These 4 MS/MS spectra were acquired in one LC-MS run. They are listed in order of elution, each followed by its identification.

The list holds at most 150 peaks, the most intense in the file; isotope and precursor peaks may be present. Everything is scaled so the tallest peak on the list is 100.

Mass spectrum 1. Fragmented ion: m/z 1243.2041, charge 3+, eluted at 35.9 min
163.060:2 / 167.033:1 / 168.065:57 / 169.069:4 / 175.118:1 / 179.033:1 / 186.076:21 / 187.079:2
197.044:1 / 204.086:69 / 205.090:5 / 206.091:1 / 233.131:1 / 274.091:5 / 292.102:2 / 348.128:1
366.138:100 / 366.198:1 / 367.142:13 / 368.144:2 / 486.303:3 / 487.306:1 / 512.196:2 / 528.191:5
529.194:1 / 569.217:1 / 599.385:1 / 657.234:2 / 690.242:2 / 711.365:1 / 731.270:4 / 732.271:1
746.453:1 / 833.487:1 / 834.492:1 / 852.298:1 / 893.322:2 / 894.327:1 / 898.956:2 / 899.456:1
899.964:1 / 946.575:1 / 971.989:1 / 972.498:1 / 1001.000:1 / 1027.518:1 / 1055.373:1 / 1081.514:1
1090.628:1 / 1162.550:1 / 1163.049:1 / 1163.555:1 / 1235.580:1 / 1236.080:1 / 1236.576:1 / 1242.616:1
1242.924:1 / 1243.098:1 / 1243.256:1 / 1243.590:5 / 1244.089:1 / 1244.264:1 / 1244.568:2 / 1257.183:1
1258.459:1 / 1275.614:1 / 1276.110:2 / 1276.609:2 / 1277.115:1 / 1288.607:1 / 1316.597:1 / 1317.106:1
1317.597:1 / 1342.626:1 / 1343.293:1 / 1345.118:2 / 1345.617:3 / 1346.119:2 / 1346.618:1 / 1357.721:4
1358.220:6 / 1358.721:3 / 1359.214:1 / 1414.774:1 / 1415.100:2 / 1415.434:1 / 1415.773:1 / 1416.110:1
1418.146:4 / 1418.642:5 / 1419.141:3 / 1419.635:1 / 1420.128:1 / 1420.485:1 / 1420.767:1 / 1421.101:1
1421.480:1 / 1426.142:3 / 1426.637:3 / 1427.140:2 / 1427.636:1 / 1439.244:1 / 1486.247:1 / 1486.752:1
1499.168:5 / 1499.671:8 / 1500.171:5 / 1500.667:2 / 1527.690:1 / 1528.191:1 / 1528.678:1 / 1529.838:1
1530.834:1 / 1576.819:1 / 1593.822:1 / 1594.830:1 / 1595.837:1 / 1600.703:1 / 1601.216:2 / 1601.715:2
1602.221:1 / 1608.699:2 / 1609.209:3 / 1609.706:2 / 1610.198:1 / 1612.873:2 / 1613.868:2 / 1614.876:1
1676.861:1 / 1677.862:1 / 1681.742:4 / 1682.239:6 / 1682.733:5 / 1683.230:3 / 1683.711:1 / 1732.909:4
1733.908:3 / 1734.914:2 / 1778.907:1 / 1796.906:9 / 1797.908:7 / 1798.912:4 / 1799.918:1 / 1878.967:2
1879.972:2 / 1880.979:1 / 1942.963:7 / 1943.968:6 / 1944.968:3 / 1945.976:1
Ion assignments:
| m/z | ion |
|---|---|
| 175.118 | y1+ |
| 486.303 | y4+ |
| 833.487 | y7+ |
| 168.065 | oxonium HexNAc-2H2O |
| 186.076 | oxonium HexNAc-H2O |
| 204.086 | oxonium HexNAc |
| 366.138 | oxonium HexHexNAc |
| 512.196 | oxonium HexHexNAcFuc |
| 528.191 | oxonium Hex2HexNAc |
| 898.956 | Y1++ |
| 1081.514 | Y3++ |
| 1593.822 | Y0+ |
| 1796.906 | Y1+ |
| 1942.963 | Y1+Fuc+ |
| 169.069 | oxonium HexNAc-2H2O 13C |
| 187.079 | oxonium HexNAc-H2O 13C |
| 205.090 | oxonium HexNAc 13C |
| 206.091 | oxonium HexNAc 13C2 |
| 367.142 | oxonium HexHexNAc 13C |
| 368.144 | oxonium HexHexNAc 13C2 |
| 487.306 | y4+ 13C |
| 529.194 | oxonium Hex2HexNAc 13C |
| 834.492 | y7+ 13C |
| 899.456 | Y1++ 13C |
| 899.964 | Y1++ 13C2 |
| 1594.830 | Y0+ 13C |
| 1595.837 | Y0+ 13C2 |
| 1797.908 | Y1+ 13C |
| 1798.912 | Y1+ 13C2 |
| 1799.918 | Y1+ 13C3 |
| 1943.968 | Y1+Fuc+ 13C |
| 1944.968 | Y1+Fuc+ 13C2 |
| 1945.976 | Y1+Fuc+ 13C3 |
Top hit: M[+15.9949]IENGSLSFLPTLR, glycosylated (about 2134 Da of glycan, composition uncertain) - strong, 90%

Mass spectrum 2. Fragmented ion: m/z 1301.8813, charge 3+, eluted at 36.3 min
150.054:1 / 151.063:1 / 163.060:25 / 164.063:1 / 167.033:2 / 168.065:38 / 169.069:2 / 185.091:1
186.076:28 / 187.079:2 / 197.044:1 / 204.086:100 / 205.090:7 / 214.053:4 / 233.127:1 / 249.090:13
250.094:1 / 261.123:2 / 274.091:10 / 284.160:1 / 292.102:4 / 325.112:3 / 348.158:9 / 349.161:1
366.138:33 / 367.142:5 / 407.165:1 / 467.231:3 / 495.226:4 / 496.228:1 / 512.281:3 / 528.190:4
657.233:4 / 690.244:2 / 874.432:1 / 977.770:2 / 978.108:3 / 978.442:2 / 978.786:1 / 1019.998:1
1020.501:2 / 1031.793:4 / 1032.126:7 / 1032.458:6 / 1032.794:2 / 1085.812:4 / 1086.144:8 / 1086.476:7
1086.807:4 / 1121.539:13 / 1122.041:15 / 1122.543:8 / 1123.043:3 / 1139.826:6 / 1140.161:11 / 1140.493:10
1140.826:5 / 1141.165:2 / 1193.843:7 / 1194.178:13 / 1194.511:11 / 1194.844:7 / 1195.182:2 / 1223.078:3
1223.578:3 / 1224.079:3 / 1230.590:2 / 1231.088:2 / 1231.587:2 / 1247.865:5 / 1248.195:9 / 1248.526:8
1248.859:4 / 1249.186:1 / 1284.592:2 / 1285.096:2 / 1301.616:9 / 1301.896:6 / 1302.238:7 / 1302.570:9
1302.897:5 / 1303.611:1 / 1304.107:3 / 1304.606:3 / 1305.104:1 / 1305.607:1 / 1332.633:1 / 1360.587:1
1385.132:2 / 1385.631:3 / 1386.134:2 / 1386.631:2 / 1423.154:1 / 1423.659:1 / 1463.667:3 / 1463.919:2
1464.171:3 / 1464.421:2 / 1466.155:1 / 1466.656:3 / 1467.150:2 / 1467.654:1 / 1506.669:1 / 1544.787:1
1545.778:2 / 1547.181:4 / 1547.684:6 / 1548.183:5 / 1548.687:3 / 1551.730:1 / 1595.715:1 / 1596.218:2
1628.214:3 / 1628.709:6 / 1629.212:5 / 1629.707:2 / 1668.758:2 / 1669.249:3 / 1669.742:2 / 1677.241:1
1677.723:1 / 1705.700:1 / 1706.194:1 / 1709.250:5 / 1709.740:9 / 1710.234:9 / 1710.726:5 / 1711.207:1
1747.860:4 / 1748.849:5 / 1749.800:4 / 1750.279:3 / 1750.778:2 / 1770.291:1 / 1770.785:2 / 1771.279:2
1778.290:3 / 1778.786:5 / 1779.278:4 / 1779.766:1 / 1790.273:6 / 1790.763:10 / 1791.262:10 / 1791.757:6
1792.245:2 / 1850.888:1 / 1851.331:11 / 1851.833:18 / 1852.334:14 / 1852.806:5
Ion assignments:
| m/z | ion |
|---|---|
| 512.281 | y4+ |
| 1544.787 | y13+ |
| 249.090 | b2+ |
| 348.158 | b3+ |
| 495.226 | b4+ |
| 185.091 | b2-CH4SO+ |
| 284.160 | b3-CH4SO+ |
| 467.231 | a4+ |
| 168.065 | oxonium HexNAc-2H2O |
| 186.076 | oxonium HexNAc-H2O |
| 204.086 | oxonium HexNAc |
| 366.138 | oxonium HexHexNAc |
| 528.190 | oxonium Hex2HexNAc |
| 977.770 | Y5+++ |
| 1019.998 | Y0++ |
| 1121.539 | Y1++ |
| 1223.078 | Y2++ |
| 1304.107 | Y3++ |
| 1385.132 | Y4++ |
| 1466.155 | Y5++ |
| 169.069 | oxonium HexNAc-2H2O 13C |
| 187.079 | oxonium HexNAc-H2O 13C |
| 205.090 | oxonium HexNAc 13C |
| 250.094 | b2+ 13C |
| 349.161 | b3+ 13C |
| 367.142 | oxonium HexHexNAc 13C |
| 496.228 | b4+ 13C |
| 978.108 | Y5+++ 13C |
| 978.442 | Y5+++ 13C2 |
| 1020.501 | Y0++ 13C |
| 1122.041 | Y1++ 13C |
| 1122.543 | Y1++ 13C2 |
| 1123.043 | Y1++ 13C3 |
| 1223.578 | Y2++ 13C |
| 1224.079 | Y2++ 13C2 |
| 1304.606 | Y3++ 13C |
| 1305.104 | Y3++ 13C2 |
| 1305.607 | Y3++ 13C3 |
| 1385.631 | Y4++ 13C |
| 1386.134 | Y4++ 13C2 |
| 1386.631 | Y4++ 13C3 |
| 1466.656 | Y5++ 13C |
| 1467.150 | Y5++ 13C2 |
| 1467.654 | Y5++ 13C3 |
| 1545.778 | y13+ 13C |
Top hit: TM[+15.9949]VFPVMYLNESVHIDK plus an N-glycan near 1865 Da; its composition is open - strong, 90%

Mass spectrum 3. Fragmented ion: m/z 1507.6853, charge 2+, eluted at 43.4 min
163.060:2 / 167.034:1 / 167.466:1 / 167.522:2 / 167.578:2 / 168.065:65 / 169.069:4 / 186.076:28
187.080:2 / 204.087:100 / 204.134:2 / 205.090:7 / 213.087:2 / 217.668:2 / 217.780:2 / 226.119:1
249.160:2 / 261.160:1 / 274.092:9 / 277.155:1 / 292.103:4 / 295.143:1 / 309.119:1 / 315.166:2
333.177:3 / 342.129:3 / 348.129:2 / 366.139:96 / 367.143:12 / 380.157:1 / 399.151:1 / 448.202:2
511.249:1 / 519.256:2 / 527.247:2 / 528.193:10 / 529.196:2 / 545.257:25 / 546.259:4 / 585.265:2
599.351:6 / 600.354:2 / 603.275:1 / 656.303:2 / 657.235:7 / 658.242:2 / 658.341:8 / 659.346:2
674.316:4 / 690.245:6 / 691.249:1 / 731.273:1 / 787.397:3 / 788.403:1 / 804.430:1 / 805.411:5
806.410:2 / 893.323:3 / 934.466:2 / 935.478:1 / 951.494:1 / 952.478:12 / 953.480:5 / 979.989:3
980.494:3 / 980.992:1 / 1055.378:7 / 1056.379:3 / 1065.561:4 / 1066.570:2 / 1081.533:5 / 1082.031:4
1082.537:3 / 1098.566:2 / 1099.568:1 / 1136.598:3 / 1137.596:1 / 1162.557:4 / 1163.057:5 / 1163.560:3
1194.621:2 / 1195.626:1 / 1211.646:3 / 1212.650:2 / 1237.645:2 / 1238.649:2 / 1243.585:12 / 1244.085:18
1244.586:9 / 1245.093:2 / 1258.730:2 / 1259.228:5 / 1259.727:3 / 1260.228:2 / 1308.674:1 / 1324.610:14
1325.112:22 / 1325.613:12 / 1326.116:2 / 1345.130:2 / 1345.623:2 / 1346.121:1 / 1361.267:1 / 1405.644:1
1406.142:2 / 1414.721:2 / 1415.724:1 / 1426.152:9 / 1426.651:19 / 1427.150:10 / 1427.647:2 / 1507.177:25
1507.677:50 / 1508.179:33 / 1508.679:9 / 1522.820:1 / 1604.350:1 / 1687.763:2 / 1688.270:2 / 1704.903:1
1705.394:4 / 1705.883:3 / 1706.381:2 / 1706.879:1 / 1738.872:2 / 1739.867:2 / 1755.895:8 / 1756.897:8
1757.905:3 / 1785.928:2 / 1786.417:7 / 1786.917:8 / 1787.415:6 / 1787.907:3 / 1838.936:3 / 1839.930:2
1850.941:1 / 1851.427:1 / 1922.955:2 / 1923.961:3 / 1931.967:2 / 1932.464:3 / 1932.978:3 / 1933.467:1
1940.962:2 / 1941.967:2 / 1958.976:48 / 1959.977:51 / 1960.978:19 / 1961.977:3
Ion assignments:
| m/z | ion |
|---|---|
| 204.134 | y2+ |
| 333.177 | y3+ |
| 448.202 | y4+ |
| 545.257 | y5+ |
| 658.341 | y6+ |
| 805.411 | y7+ |
| 952.478 | y8+ |
| 1065.561 | y9+ |
| 1136.598 | y10+ |
| 1237.645 | y11+ |
| 277.155 | b2+ |
| 519.256 | b5+ |
| 804.430 | b8+ |
| 951.494 | b9+ |
| 1098.566 | b10+ |
| 1211.646 | b11+ |
| 315.166 | y3-H2O+ |
| 527.247 | y5-H2O+ |
| 603.275 | b6-NH3+ |
| 674.316 | b7-NH3+ |
| 787.397 | b8-NH3+ |
| 934.466 | b9-NH3+ |
| 1081.533 | b10-NH3+ |
| 1194.621 | b11-NH3+ |
| 249.160 | a2+ |
| 168.065 | oxonium HexNAc-2H2O |
| 186.076 | oxonium HexNAc-H2O |
| 204.087 | oxonium HexNAc |
| 366.139 | oxonium HexHexNAc |
| 528.193 | oxonium Hex2HexNAc |
| 979.989 | Y1++ |
| 1162.557 | Y3++ |
| 1243.585 | Y4++ |
| 1324.610 | Y5++ |
| 1755.895 | Y0+ |
| 1958.976 | Y1+ |
| 1507.177 | parent++ |
| 213.087 | internal-PD |
| 261.160 | internal-IF |
| 295.143 | internal-FF |
| 342.129 | internal-PDE |
| 399.151 | internal-PDEG |
| 169.069 | oxonium HexNAc-2H2O 13C |
| 187.080 | oxonium HexNAc-H2O 13C |
| 205.090 | oxonium HexNAc 13C |
| 367.143 | oxonium HexHexNAc 13C |
| 529.196 | oxonium Hex2HexNAc 13C |
| 546.259 | y5+ 13C |
| 659.346 | y6+ 13C |
| 788.403 | b8-NH3+ 13C |
| 806.410 | y7+ 13C |
| 953.480 | y8+ 13C |
| 980.494 | Y1++ 13C |
| 980.992 | Y1++ 13C2 |
| 1066.570 | y9+ 13C |
| 1082.537 | b10-NH3+ 13C |
| 1099.568 | b10+ 13C |
| 1137.596 | y10+ 13C |
| 1163.057 | Y3++ 13C |
| 1163.560 | Y3++ 13C2 |
| 1195.626 | b11-NH3+ 13C |
| 1212.650 | b11+ 13C |
| 1238.649 | y11+ 13C |
| 1244.085 | Y4++ 13C |
| 1244.586 | Y4++ 13C2 |
| 1245.093 | Y4++ 13C3 |
| 1325.112 | Y5++ 13C |
| 1325.613 | Y5++ 13C2 |
| 1326.116 | Y5++ 13C3 |
| 1507.677 | parent++ 13C |
| 1508.179 | parent++ 13C2 |
| 1508.679 | parent++ 13C3 |
| 1756.897 | Y0+ 13C |
| 1757.905 | Y0+ 13C2 |
| 1959.977 | Y1+ 13C |
| 1960.978 | Y1+ 13C2 |
| 1961.977 | Y1+ 13C3 |
Top hit: YLGNATAIFFLPDEGK carrying about 1257 Da of N-glycan of unsettled composition, taking the precursor as the M+1 isotope peak - strong, 90%

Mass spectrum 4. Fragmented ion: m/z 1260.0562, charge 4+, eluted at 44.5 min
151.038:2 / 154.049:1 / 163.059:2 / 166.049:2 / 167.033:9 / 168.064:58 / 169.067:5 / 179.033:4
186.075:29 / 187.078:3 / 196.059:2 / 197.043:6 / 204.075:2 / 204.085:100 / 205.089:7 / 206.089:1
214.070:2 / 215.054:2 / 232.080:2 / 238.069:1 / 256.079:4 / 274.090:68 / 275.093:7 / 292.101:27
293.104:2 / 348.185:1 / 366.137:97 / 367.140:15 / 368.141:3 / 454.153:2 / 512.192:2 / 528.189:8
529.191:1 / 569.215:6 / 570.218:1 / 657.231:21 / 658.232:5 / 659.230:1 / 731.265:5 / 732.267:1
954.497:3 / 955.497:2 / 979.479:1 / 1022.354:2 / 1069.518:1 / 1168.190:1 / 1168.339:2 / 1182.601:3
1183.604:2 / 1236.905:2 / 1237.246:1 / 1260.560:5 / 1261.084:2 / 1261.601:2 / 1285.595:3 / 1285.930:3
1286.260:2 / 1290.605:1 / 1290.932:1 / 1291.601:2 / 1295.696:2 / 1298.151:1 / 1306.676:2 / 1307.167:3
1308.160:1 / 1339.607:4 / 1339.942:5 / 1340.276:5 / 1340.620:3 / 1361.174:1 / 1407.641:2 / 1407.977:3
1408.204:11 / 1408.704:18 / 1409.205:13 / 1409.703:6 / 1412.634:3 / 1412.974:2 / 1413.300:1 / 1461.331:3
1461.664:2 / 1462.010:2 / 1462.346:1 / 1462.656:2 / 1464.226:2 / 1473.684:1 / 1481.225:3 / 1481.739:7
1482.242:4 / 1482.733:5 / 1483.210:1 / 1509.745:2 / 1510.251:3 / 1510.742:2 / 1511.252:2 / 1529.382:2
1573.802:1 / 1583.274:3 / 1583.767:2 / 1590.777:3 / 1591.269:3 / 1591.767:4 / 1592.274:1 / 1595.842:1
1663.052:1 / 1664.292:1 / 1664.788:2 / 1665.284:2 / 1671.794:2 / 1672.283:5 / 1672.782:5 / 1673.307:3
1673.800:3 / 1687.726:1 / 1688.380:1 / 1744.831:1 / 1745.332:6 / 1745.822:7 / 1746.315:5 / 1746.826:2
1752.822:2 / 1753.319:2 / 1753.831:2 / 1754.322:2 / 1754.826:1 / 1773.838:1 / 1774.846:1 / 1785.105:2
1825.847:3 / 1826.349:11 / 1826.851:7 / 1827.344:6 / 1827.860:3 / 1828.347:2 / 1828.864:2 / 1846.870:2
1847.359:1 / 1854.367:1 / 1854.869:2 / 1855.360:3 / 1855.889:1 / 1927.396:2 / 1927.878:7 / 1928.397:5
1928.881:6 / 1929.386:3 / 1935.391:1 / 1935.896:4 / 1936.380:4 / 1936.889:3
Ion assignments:
| m/z | ion |
|---|---|
| 348.185 | y3+ |
| 954.497 | y8+ |
| 1069.518 | y9+ |
| 1182.601 | y10+ |
| 1295.696 | y11+ |
| 168.064 | oxonium HexNAc-2H2O |
| 186.075 | oxonium HexNAc-H2O |
| 204.085 | oxonium HexNAc |
| 274.090 | oxonium NeuAc-H2O |
| 292.101 | oxonium NeuAc |
| 366.137 | oxonium HexHexNAc |
| 512.192 | oxonium HexHexNAcFuc |
| 528.189 | oxonium Hex2HexNAc |
| 657.231 | oxonium HexHexNAcNeuAc |
| 1306.676 | Y0++ |
| 1408.204 | Y1++ |
| 1481.225 | Y1+Fuc++ |
| 1509.745 | Y2++ |
| 1590.777 | Y3++ |
| 1671.794 | Y4++ |
| 1752.822 | Y5++ |
| 169.067 | oxonium HexNAc-2H2O 13C |
| 187.078 | oxonium HexNAc-H2O 13C |
| 205.089 | oxonium HexNAc 13C |
| 275.093 | oxonium NeuAc-H2O 13C |
| 293.104 | oxonium NeuAc 13C |
| 367.140 | oxonium HexHexNAc 13C |
| 368.141 | oxonium HexHexNAc 13C2 |
| 529.191 | oxonium Hex2HexNAc 13C |
| 658.232 | oxonium HexHexNAcNeuAc 13C |
| 659.230 | oxonium HexHexNAcNeuAc 13C2 |
| 955.497 | y8+ 13C |
| 1183.604 | y10+ 13C |
| 1307.167 | Y0++ 13C |
| 1408.704 | Y1++ 13C |
| 1409.205 | Y1++ 13C2 |
| 1409.703 | Y1++ 13C3 |
| 1481.739 | Y1+Fuc++ 13C |
| 1482.242 | Y1+Fuc++ 13C2 |
| 1482.733 | Y1+Fuc++ 13C3 |
| 1510.251 | Y2++ 13C |
| 1510.742 | Y2++ 13C2 |
| 1511.252 | Y2++ 13C3 |
| 1591.269 | Y3++ 13C |
| 1591.767 | Y3++ 13C2 |
| 1592.274 | Y3++ 13C3 |
| 1672.283 | Y4++ 13C |
| 1672.782 | Y4++ 13C2 |
| 1753.319 | Y5++ 13C |
| 1753.831 | Y5++ 13C2 |
| 1754.322 | Y5++ 13C3 |
Top hit: AFEN[+2424.8671]VTDLQWLILDHNLLENSK - strong, 90%
Molecular formula: C211H334N36O104 | Order taken from the database: A1-L11, H15-E19, N20-K22

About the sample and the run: Protein digestion was performed with trypsin. Ions fragmented via HCD.